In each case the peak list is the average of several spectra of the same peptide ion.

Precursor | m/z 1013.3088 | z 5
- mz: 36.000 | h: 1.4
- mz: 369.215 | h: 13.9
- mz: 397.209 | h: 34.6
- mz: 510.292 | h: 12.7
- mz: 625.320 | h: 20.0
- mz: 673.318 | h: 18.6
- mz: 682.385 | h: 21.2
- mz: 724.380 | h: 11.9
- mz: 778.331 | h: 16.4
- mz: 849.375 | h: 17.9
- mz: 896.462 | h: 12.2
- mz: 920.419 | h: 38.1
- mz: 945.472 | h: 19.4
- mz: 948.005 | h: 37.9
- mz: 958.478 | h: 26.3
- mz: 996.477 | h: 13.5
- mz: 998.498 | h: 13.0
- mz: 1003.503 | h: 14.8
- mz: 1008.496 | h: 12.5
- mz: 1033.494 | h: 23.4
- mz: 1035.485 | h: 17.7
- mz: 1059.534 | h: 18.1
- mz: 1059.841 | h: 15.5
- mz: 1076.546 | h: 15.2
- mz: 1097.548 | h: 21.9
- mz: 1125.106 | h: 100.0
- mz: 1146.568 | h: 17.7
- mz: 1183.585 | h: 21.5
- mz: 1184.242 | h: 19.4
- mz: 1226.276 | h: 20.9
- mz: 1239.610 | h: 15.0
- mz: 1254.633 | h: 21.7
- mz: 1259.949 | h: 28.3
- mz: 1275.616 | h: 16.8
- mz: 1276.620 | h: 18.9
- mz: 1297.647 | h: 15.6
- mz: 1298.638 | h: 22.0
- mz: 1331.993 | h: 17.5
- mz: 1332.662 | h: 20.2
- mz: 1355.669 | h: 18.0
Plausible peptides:
  FEPEAVIDVATLTGAC(cam)VIALGHHITGLM(ox)ANHNPLAHELIAASEQSGDR, 90%
PTMs: carbamidomethylation on C16 and oxidation on M28; Formula: C219H349N63O71S2; Cleavages seen: 12 of 47; Species: Escherichia coli
Fragment ions:
y7 778.33
y8 849.38
y9 920.42
y10 1033.49
y11 1146.57
y12 1275.62
y30+++ 1059.53
y33+++ 1183.59
y35+++ 1226.28
y36+++ 1259.95
y37+++ 1297.65
b6 673.32
internal PEAV 397.21
internal PEAVI 510.29
internal PEAVID 625.32
y12 isotope 1276.62

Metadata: The biological source of the sample is Escherichia coli. Note that fragmentation was by HCD.